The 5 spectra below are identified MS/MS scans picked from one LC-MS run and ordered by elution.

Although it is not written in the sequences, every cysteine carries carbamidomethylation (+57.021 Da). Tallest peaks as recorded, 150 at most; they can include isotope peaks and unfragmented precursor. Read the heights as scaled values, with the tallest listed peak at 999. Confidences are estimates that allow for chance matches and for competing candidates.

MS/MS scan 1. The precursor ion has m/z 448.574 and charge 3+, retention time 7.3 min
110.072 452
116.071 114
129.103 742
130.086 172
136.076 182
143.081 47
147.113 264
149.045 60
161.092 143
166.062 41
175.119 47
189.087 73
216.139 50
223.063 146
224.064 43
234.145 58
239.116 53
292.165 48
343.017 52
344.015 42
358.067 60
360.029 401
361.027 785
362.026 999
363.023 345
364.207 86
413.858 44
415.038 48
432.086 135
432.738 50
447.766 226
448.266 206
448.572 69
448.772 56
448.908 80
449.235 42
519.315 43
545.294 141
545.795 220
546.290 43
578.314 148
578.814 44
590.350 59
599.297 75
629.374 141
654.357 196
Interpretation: STYKHHAATLSK (prob. 0.99)
Neutral mass: 1342.700 Da
Assigned peaks: 147.113 (y1+), 234.145 (y2+), 519.315 (y5+), 590.350 (y6+), 364.207 (y7++), 432.738 (y8++), 578.314 (y10++), 189.087 (b2+), 599.297 (b11++), 129.103 (y1-H2O+), 130.086 (y1-NH3+), 161.092 (a2+), 448.572 (parent+++), 110.072 (immonium H), 136.076 (immonium Y), 448.908 (parent+++ isotope), 578.814 (y10++ isotope)

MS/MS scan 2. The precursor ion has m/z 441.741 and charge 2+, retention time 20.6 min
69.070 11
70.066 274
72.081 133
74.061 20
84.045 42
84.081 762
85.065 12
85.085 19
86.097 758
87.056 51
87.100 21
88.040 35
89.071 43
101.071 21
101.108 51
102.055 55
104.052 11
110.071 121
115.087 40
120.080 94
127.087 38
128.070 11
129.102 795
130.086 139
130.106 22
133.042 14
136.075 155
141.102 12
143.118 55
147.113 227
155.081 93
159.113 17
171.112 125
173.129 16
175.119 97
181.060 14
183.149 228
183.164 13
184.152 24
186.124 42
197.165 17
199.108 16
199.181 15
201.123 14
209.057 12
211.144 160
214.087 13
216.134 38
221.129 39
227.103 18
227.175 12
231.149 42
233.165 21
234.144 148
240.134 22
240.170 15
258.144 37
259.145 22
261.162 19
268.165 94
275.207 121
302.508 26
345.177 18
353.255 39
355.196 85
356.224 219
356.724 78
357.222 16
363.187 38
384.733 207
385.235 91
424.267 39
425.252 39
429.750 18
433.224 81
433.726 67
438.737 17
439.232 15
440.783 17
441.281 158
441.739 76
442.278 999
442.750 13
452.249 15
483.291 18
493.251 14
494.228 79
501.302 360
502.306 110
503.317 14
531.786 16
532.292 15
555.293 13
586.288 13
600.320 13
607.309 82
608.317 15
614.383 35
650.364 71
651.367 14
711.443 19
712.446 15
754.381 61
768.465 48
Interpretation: KFIMESK (prob. 0.99)
Neutral mass: 881.467 Da
Assigned peaks: 147.113 (y1+), 234.144 (y2+), 363.187 (y3+), 494.228 (y4+), 607.309 (y5+), 754.381 (y6+), 129.102 (y1-H2O+), 130.086 (y1-NH3+), 216.134 (y2-H2O+), 345.177 (y3-H2O+), 101.108 (a1+), 433.224 (parent-NH3++), 441.739 (parent++), 84.045 (immonium E-H2O), 84.081 (immonium K-NH3), 86.097 (immonium L/I), 102.055 (immonium E), 104.052 (immonium M), 120.080 (immonium F), 85.085 (immonium K-NH3 isotope), 87.100 (immonium L/I isotope), 130.106 (y1-H2O+ isotope), 433.726 (parent-NH3++ isotope), 608.317 (y5+ isotope)

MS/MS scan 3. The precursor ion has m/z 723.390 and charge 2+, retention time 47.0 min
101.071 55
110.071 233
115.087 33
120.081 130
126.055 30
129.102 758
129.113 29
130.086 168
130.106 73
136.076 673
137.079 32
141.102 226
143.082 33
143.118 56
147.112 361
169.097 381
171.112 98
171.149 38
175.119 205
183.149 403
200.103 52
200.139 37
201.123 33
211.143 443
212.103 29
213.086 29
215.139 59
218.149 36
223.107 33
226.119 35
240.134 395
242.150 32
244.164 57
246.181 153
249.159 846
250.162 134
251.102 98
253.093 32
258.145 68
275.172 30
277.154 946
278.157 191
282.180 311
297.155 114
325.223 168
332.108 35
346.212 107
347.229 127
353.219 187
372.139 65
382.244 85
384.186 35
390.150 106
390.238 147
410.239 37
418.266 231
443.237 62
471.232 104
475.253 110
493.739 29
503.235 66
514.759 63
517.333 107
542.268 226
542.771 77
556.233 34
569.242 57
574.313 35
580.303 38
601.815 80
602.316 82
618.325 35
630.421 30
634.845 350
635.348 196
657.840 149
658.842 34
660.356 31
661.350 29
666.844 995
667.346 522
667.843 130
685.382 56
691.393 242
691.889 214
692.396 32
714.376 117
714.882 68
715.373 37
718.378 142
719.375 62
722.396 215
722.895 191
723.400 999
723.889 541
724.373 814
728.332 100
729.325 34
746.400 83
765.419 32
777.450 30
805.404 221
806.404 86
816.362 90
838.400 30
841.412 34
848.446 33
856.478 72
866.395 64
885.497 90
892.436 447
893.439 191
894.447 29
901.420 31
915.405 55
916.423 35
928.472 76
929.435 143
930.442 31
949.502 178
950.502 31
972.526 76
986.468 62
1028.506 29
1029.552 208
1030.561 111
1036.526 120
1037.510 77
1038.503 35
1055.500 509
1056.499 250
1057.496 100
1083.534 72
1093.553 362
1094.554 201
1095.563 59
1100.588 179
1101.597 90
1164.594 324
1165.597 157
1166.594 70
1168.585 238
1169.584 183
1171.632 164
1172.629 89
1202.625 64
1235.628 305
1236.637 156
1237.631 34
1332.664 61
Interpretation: LPAAGSGDM[Oxidation]IVATVK (prob. 0.99)
Neutral mass: 1444.765 Da
Assigned peaks: 147.112 (y1+), 246.181 (y2+), 347.229 (y3+), 418.266 (y4+), 517.333 (y5+), 630.421 (y6+), 777.450 (y7+), 949.502 (y9+), 475.253 (y9++), 1036.526 (y10+), 1093.553 (y11+), 1164.594 (y12+), 1235.628 (y13+), 666.844 (y14++), 211.143 (b2+), 282.180 (b3+), 353.219 (b4+), 410.239 (b5+), 816.362 (b9+), 929.435 (b10+), 1028.506 (b11+), 129.102 (y1-H2O+), 130.086 (y1-NH3+), 885.497 (y9-CH4SO+), 1029.552 (y11-CH4SO+), 1100.588 (y12-CH4SO+), 1171.632 (y13-CH4SO+), 634.845 (y14-CH4SO++), 657.840 (y14-H2O++), 183.149 (a2+), 325.223 (a4+), 382.244 (a5+), 714.376 (parent-H2O++), 200.103 (internal AAG), 240.134 (internal PAA), 297.155 (internal PAAG), 384.186 (internal PAAGS), 130.106 (y1-H2O+ isotope), 635.348 (y14-CH4SO++ isotope), 667.346 (y14++ isotope), 667.843 (y14++ 2nd isotope), 714.882 (parent-H2O++ isotope), 930.442 (b10+ isotope), 950.502 (y9+ isotope), 1030.561 (y11-CH4SO+ isotope), 1094.554 (y11+ isotope), 1095.563 (y11+ 2nd isotope), 1101.597 (y12-CH4SO+ isotope), 1165.597 (y12+ isotope), 1166.594 (y12+ 2nd isotope), 1172.629 (y13-CH4SO+ isotope), 1236.637 (y13+ isotope), 1237.631 (y13+ 2nd isotope)
Likely also present: LYIYSSGSVEAQK (2+, m/z 722.87): 275.172 (y2+), 277.154 (b2+), 390.238 (b3+), 661.350 (y6+), 805.404 (y8+), 892.436 (y9+), 1055.500 (y10+), 1168.585 (y11+)

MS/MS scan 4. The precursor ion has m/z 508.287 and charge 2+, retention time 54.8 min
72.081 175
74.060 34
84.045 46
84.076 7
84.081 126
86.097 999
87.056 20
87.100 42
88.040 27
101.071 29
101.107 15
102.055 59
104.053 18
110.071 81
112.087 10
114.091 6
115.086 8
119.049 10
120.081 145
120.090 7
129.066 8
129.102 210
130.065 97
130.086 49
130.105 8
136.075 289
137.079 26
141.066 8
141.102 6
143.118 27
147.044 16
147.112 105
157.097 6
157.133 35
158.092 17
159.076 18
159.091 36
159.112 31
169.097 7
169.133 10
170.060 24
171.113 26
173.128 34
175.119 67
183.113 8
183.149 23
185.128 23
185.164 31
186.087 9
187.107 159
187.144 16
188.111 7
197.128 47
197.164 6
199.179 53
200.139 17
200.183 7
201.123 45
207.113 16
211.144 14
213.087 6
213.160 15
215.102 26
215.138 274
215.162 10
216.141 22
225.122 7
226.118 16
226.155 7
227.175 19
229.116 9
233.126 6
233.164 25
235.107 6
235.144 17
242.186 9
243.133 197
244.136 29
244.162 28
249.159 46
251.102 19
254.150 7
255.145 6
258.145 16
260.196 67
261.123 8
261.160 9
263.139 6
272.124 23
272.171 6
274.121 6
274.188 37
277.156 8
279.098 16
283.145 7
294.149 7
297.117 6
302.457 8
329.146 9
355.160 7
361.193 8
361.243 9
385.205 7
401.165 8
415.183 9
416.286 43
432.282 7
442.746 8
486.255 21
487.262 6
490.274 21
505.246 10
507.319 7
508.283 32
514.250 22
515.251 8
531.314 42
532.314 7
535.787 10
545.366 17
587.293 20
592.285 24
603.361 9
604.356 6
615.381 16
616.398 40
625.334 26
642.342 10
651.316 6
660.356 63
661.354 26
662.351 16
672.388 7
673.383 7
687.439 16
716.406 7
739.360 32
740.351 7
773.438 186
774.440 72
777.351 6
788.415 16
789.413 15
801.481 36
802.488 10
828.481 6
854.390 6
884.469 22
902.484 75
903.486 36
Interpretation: IELEDGVLK (prob. 0.99)
Neutral mass: 1014.559 Da
Assigned peaks: 147.112 (y1+), 260.196 (y2+), 416.286 (y4+), 531.314 (y5+), 660.356 (y6+), 773.438 (y7+), 902.484 (y8+), 243.133 (b2+), 129.102 (y1-H2O+), 130.086 (y1-NH3+), 242.186 (y2-H2O+), 642.342 (y6-H2O+), 884.469 (y8-H2O+), 225.122 (b2-H2O+), 215.138 (a2+), 508.283 (parent++), 157.097 (internal GV), 185.164 (internal VL-CO), 213.160 (internal VL), 272.124 (internal DGV), 385.205 (internal DGVL), 401.165 (internal EDGV), 415.183 (internal LEDG), 72.081 (immonium V), 84.045 (immonium E-H2O), 84.081 (immonium K-NH3), 86.097 (immonium L/I), 88.040 (immonium D), 101.107 (immonium K), 102.055 (immonium E), 87.100 (immonium L/I isotope), 130.105 (y1-H2O+ isotope), 216.141 (a2+ isotope), 244.136 (b2+ isotope), 532.314 (y5+ isotope), 661.354 (y6+ isotope), 774.440 (y7+ isotope), 903.486 (y8+ isotope)

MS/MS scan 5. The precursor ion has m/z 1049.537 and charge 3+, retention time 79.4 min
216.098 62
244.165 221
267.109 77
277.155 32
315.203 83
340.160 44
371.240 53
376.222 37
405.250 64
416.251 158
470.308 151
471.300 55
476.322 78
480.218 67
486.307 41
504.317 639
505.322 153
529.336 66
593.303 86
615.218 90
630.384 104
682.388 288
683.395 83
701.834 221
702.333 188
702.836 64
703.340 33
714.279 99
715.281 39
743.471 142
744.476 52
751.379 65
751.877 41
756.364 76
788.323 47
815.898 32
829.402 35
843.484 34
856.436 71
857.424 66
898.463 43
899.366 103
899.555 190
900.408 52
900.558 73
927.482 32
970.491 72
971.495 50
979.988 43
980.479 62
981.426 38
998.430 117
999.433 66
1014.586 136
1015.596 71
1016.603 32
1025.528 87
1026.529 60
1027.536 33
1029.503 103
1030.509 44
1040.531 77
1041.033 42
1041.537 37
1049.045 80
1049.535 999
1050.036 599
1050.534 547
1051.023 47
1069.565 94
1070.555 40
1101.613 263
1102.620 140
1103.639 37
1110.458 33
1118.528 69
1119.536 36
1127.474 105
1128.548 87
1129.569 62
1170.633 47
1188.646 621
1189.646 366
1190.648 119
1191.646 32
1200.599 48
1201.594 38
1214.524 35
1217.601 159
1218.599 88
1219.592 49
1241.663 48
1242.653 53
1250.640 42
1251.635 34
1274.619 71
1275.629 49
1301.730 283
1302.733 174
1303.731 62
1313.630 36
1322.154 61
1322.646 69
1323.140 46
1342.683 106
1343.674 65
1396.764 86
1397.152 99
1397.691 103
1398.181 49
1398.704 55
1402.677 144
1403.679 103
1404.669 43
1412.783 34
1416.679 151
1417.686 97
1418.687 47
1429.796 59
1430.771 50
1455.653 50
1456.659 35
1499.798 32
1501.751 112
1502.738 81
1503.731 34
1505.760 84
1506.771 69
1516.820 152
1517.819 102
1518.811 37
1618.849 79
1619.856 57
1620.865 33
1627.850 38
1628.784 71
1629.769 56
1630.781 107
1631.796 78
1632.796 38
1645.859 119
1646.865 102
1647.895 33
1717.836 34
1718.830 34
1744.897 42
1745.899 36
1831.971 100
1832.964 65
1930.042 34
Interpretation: KYLVPNQCDVGQVESQLSSDGVLTITAPK (prob. 0.99)
Neutral mass: 3145.589 Da
Assigned peaks: 244.165 (y2+), 315.203 (y3+), 416.251 (y4+), 529.336 (y5+), 630.384 (y6+), 743.471 (y7+), 899.555 (y9+), 1014.586 (y10+), 1101.613 (y11+), 1188.646 (y12+), 1301.730 (y13+), 1429.796 (y14+), 1516.820 (y15+), 1645.859 (y16+), 1322.154 (y25++), 405.250 (b3+), 504.317 (b4+), 843.484 (b7+), 1118.528 (b9+), 1217.601 (b10+), 1274.619 (b11+), 1402.677 (b12+), 701.834 (b12++), 1501.751 (b13+), 751.379 (b13++), 1630.781 (b14+), 815.898 (b14++), 1717.836 (b15+), 979.988 (b17++), 1170.633 (y12-H2O+), 1499.798 (y15-NH3+), 1627.850 (y16-H2O+), 1313.630 (y25-NH3++), 486.307 (b4-H2O+), 476.322 (a4+), 1049.535 (parent+++), 216.098 (internal SQ), 277.155 (internal YL), 340.160 (internal PNQ), 376.222 (internal YLV), 615.218 (internal PNQCD), 505.322 (b4+ isotope), 702.333 (b12++ isotope), 702.836 (b12++ 2nd isotope), 703.340 (b12++ 3rd isotope), 744.476 (y7+ isotope), 751.877 (b13++ isotope), 900.558 (y9+ isotope), 1015.596 (y10+ isotope), 1016.603 (y10+ 2nd isotope), 1102.620 (y11+ isotope), 1119.536 (b9+ isotope), 1189.646 (y12+ isotope), 1190.648 (y12+ 2nd isotope), 1191.646 (y12+ 3rd isotope), 1218.599 (b10+ isotope), 1219.592 (b10+ 2nd isotope), 1275.629 (b11+ isotope), 1302.733 (y13+ isotope), 1303.731 (y13+ 2nd isotope), 1322.646 (y25++ isotope), 1323.140 (y25++ 2nd isotope), 1403.679 (b12+ isotope), 1517.819 (y15+ isotope), 1518.811 (y15+ 2nd isotope), 1631.796 (b14+ isotope), 1632.796 (b14+ 2nd isotope), 1646.865 (y16+ isotope), 1718.830 (b15+ isotope)

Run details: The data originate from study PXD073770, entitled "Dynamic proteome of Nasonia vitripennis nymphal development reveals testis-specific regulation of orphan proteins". Sample: Nasonia vitripennis. The digestion used trypsin. Source instrument: Q Exactive HF.